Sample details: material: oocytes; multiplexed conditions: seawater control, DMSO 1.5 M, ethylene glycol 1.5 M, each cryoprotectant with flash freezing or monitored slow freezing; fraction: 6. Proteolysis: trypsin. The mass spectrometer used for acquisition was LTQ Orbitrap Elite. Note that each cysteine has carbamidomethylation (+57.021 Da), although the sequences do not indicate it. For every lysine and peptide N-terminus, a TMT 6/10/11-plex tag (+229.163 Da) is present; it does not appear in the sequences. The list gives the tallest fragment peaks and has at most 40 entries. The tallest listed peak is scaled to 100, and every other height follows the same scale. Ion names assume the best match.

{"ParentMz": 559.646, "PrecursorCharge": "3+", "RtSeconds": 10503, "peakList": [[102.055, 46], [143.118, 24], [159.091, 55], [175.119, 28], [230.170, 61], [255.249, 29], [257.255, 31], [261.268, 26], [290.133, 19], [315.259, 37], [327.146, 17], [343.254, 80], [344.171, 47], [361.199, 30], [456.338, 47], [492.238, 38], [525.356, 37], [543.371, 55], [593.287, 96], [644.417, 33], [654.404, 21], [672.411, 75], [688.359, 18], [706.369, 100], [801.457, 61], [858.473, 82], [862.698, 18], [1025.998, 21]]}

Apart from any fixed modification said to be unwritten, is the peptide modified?
Nope.

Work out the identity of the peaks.
102.06 E immonium, 159.09 W immonium, 175.12 y1, 230.17 cleaved tag, 315.26 a1, 343.25 b1, 344.17 y2-NH3, 361.20 y2, 456.34 b2, 492.24 y3, 525.36 b3-H2O, 543.37 b3, 593.29 y4, 644.42 a4, 654.40 b4-H2O, 672.41 b4, 688.36 y5-H2O, 706.37 y5, 801.46 b5, 858.47 b6

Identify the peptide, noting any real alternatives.
IISEEGILTMWR (prob. 0.99)

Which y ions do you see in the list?
y1, y2, y3, y4 and y5.

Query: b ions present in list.
b1, b2, b3, b4, b5 and b6.

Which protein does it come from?
Solute carrier family 25 (Mitochondrial oxoglutarate transporter), member 11 (MGAL_10B026919, A0A8B6HFA9), residues 70 to 81.

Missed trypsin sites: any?
None.